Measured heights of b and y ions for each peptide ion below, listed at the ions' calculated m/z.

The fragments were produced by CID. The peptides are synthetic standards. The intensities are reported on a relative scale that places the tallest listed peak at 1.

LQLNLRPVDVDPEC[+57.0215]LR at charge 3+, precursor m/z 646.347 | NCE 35
224.6205 <0.01> y3^2
242.1499 <0.37> b2
288.2030 <0.01> y2
289.1418 <0.01> y4^2
337.6682 <0.35> y5^2
355.2340 <0.09> b3
369.7347 <0.04> b6^2
395.1816 <0.09> y6^2
418.2610 <0.01> b7^2
444.7158 <0.01> y7^2
448.2337 <0.06> y3
467.7953 <0.05> b8^2
469.2769 <0.05> b4
525.3087 <0.14> b9^2
551.7635 <0.01> y9^2
574.8430 <0.11> b10^2
577.2762 <0.07> y4
582.3610 <0.07> b5
600.2899 <0.11> y10^2
632.3564 <0.40> b11^2
674.3290 <0.84> y5
678.3405 <0.30> y11^2
680.8828 <0.02> b12^2
734.8824 <0.21> y12^2
738.4621 <0.14> b6
745.4041 <0.02> b13^2
789.3560 <0.23> y6
791.9039 <1.00> y13^2
835.5148 <0.01> b7
881.9614 <0.02> b15^2
888.4244 <0.09> y7
912.4753 <0.10> y15^2
934.5833 <0.03> b8
1003.4513 <0.06> y8
1049.6102 <0.04> b9
1102.5198 <0.01> y9
1148.6786 <0.03> b10
1199.5725 <0.03> y10
1263.7056 <0.09> b11
1360.7583 <0.01> b12

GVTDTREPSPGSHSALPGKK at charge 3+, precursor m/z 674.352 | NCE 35
215.1446 <0.01> y4^2
258.1448 <0.03> b3
275.2078 <0.02> y2
307.2052 <0.01> y6^2
332.2292 <0.01> y3
373.1718 <0.08> b4
419.2507 <0.14> y8^2
429.2820 <0.39> y4
462.7667 <0.06> y9^2
472.2276 <0.02> b9^2
474.2195 <0.04> b5
491.2774 <0.03> y10^2
520.7540 <0.03> b10^2
539.8038 <0.74> y11^2
542.3661 <0.11> y5
583.3198 <0.08> y12^2
592.7808 <0.07> b12^2
613.4032 <0.28> y6
630.3206 <0.13> b6
631.8462 <0.41> y13^2
661.3102 <0.17> b13^2
696.3675 <0.14> y14^2
700.4352 <0.38> y7
704.8262 <0.24> b14^2
740.3448 <0.31> b15^2
759.3632 <0.52> b7
774.4181 <0.09> y15^2
796.8868 <0.91> b16^2
824.9419 <0.38> y16^2
837.4941 <0.12> y8
845.4132 <0.05> b17^2
873.9239 <0.30> b18^2
882.4554 <0.11> y17^2
924.5261 <0.14> y9
932.9792 <0.80> y18^2
937.9714 <1.00> b19^2
943.4479 <0.45> b9
981.5476 <0.07> y10
982.5134 <0.04> y19^2
1040.5007 <0.02> b10
1078.6003 <0.08> y11
1097.5222 <0.05> b11
1165.6324 <0.02> y12
1184.5542 <0.12> b12
1262.6852 <0.01> y13
1321.6132 <0.01> b13
1391.7278 <0.01> y14
1408.6451 <0.01> b14
1479.6823 <0.01> b15
1592.7664 <0.10> b16
1648.8766 <0.01> y16

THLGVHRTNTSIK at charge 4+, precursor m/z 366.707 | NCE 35
120.0606 <0.01> b2^2
147.1128 <0.07> y1
174.1181 <0.01> y3^2
176.6026 <0.01> b3^2
224.6419 <0.01> y4^2
239.1139 <0.19> b2
254.6475 <0.01> b5^2
260.1969 <0.02> y2
267.8208 <0.05> b7^3
273.8276 <0.01> y7^3
301.5034 <0.02> b8^3
319.5139 <0.25> y8^3
323.1770 <0.04> b6^2
332.1872 <0.01> y6^2
339.5177 <0.06> b9^3
347.2289 <0.22> y3
352.5367 <0.05> y9^3
371.5439 <0.02> y10^3
373.2002 <0.02> b10^3
401.2275 <0.02> b7^2
402.2109 <0.15> b11^3
409.2194 <1.00> b4
409.2386 <1.00> y11^3
410.2378 <0.33> y7^2
448.2766 <0.03> y4
451.7514 <0.01> b8^2
454.9249 <0.42> y12^3
478.7672 <0.35> y8^2
508.2878 <0.08> b5
508.7729 <0.08> b9^2
528.3015 <0.03> y9^2
556.8122 <0.11> y10^2
559.2967 <0.05> b10^2
562.3195 <0.01> y5
602.8127 <0.32> b11^2
613.3542 <0.02> y11^2
645.3467 <0.01> b6
659.3547 <0.01> b12^2
663.3672 <0.01> y6
681.8837 <0.01> y12^2

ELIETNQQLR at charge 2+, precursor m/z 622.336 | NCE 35
175.1190 <0.02> y1
243.1339 <0.36> b2
288.2030 <0.29> y2
329.6852 <0.01> y5^2
356.2180 <0.14> b3
380.2090 <0.01> y6^2
416.2616 <0.35> y3
444.7303 <0.19> y7^2
485.2606 <0.13> b4
501.2724 <0.74> y8^2
544.3202 <0.30> y4
557.8144 <0.07> y9^2
586.3083 <0.12> b5
658.3631 <0.57> y5
700.3512 <0.03> b6
759.4108 <1.00> y6
828.4098 <0.06> b7
888.4534 <0.99> y7
956.4683 <0.06> b8
1001.5374 <0.21> y8
1069.5524 <0.09> b9
1114.6215 <0.01> y9

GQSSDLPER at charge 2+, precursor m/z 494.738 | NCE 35
175.1190 <0.03> y1
186.0873 <0.36> b2
257.6528 <0.01> y4^2
273.1194 <0.12> b3
304.1616 <0.02> y2
315.1663 <0.01> y5^2
360.1514 <0.04> b4
401.2143 <0.75> y3
402.1983 <0.16> y7^2
475.1783 <0.12> b5
514.2984 <0.25> y4
588.2624 <0.33> b6
629.3253 <0.18> y5
685.3151 <0.01> b7
716.3574 <0.51> y6
803.3893 <1.00> y7
814.3577 <0.03> b8

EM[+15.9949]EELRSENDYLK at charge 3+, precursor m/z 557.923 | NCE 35
212.1337 <0.01> y3^2
260.1969 <0.04> y2
277.0853 <0.02> b2
326.6687 <0.01> y5^2
391.1900 <0.02> y6^2
423.2602 <0.07> y3
434.7060 <0.08> y7^2
446.1975 <0.02> b7^2
510.7188 <0.03> b8^2
512.7565 <1.00> y8^2
535.1705 <0.08> b4
538.2871 <0.06> y4
569.2986 <0.84> y9^2
625.2537 <0.05> b10^2
633.8199 <0.41> y10^2
648.2545 <0.01> b5
652.3301 <0.18> y5
698.3412 <0.91> y11^2
763.3274 <0.01> b12^2
771.8589 <0.01> y12^2
781.3727 <0.04> y6
804.3557 <0.01> b6
868.4047 <0.11> y7
891.3876 <0.01> b7
1020.4302 <0.01> b8
1024.5059 <0.01> y8
1395.6750 <0.01> y11

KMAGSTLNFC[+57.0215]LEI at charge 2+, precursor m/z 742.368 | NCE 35
260.1427 <0.02> b2
261.1445 <0.05> y2
331.1798 <0.03> b3
345.1862 <0.09> b7^2
374.2286 <0.04> y3
388.2013 <0.04> b4
402.2076 <0.02> b8^2
475.2333 <0.08> b5
534.2592 <0.15> y4
576.2810 <0.12> b6
612.2992 <0.24> b11^2
676.8205 <1.00> b12^2
681.3276 <0.26> y5
689.3651 <0.65> b7
795.3705 <0.19> y6
803.4080 <0.20> b8
908.4546 <0.05> y7
950.4764 <0.28> b9
1009.5023 <0.06> y8
1096.5343 <0.04> y9
1110.5071 <0.16> b10
1153.5558 <0.03> y10
1223.5912 <0.39> b11
1224.5929 <0.34> y11
1352.6337 <0.04> b12
1355.6334 <0.01> y12